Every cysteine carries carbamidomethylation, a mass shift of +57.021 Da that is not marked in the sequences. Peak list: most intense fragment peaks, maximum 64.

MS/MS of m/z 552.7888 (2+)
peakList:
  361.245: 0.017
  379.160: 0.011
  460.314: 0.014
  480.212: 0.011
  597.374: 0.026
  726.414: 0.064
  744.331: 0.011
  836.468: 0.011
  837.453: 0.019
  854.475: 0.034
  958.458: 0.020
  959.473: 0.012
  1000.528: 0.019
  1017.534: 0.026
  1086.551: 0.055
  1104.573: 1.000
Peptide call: SYQEHVK(hib)K (confidence 0.90)
Elemental formula: C49H77N13O16
Precursor error: +1.7 ppm
Explained intensity: 93%
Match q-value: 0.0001
Source protein: Guanylate-binding protein 2 (Gbp2, Q9Z0E6)
Position in protein: 521-528
Protein's organism: Mus musculus
Neutral mass: 1103.563 Da
Residues whose order the peaks leave open: none
Ion assignments: 361.245 [y2], 379.160 [b3], 460.314 [y3], 597.374 [y4], 726.414 [y5], 744.331 [b6], 836.468 [y6-H2O], 837.453 [y6-NH3], 854.475 [y6], 958.458 [b7], 1017.534 [y7], 1104.573 [precursor]

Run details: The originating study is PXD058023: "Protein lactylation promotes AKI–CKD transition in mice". Source organism: Mus musculus. Conditions of this sample: material: kidney. Proteins were proteolysed with trypsin. The peptides were measured on timsTOF Pro. Fragment m/z values are singly charged equivalents where a charge could be assigned, and as recorded otherwise.